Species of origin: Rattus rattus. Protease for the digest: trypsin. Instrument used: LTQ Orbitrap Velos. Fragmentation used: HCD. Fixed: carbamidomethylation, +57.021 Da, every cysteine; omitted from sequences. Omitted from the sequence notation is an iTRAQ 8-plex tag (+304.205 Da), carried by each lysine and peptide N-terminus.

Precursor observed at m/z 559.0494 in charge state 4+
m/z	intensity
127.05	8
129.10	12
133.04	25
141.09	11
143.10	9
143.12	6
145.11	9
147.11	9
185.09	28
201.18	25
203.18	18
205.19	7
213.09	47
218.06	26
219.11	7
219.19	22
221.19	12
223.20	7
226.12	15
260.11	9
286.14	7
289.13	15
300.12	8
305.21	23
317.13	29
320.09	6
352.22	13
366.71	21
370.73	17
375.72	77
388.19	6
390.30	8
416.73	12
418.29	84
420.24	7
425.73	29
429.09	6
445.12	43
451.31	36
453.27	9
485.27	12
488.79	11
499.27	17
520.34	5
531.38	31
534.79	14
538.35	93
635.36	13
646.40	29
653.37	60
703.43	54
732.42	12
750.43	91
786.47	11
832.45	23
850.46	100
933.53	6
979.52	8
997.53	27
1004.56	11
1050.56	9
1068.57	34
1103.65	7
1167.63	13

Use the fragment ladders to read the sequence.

The 4+ precursor ion, m/z 559.0494, has neutral mass 2232.168 Da.

The y series goes from the C-terminus, and its starting value is water plus a proton (19.018):
y1 451.31: +432.29 = K(+304.21)
y2 538.35: +87.04 = S
y3 653.37: +115.02 = D
y4 750.43: +97.06 = P
The gap from the last y ion to the whole peptide (MH+) is 1482.75, which corresponds to a gap that this step does not resolve

The b series goes from the N-terminus, and its starting value is a proton (1.007):
b1 418.29: +417.28 = L/I with the terminal +304.21
b2 531.38: +113.09 = L/I
b3 646.40: +115.02 = D
b4 703.43: +57.03 = G
b5 850.46: +147.03 = M(+15.99)
b6 997.53: +147.07 = F
b7 1068.57: +71.04 = A
b8 1167.63: +99.06 = V

The complement of y 750.43 lies 316.12 from b 1167.63: a mass that would fit C(+57.02) + R

These steps get as far as LLDGM(ox)FAV<316.12>PDSK, leaving the gaps open. L = Leu or Ile.

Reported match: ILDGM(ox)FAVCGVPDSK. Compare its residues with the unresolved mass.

316.12 = C(cam)GV (calculated 316.121)
Its calculated mass is 2232.174 Da, and the precursor gives 2232.168.

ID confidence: almost certain
Peaks accounted for:
451.31 → y1
538.35 → y2
653.37 → y3
750.43 → y4
375.72 → y4^2
418.29 → b1
531.38 → b2
646.40 → b3
703.43 → b4
850.46 → b5
997.53 → b6
1068.57 → b7
1167.63 → b8
520.34 → y2-H2O
635.36 → y3-H2O
732.42 → y4-H2O
366.71 → y4-H2O^2
786.47 → b5-CH4SO
832.45 → b5-H2O
933.53 → b6-CH4SO
979.52 → b6-H2O
1004.56 → b7-CH4SO
1050.56 → b7-H2O
1103.65 → b8-CH4SO
390.30 → a1
185.09 → internal-PD-CO
213.09 → internal-PD
218.06 → internal-CG
219.11 → internal-FA
260.11 → internal-VC
286.14 → internal-LDG
300.12 → internal-PDS
317.13 → internal-VCG
320.09 → internal-DGM(ox)
133.04 → C(cam) immonium
305.21 → tag ion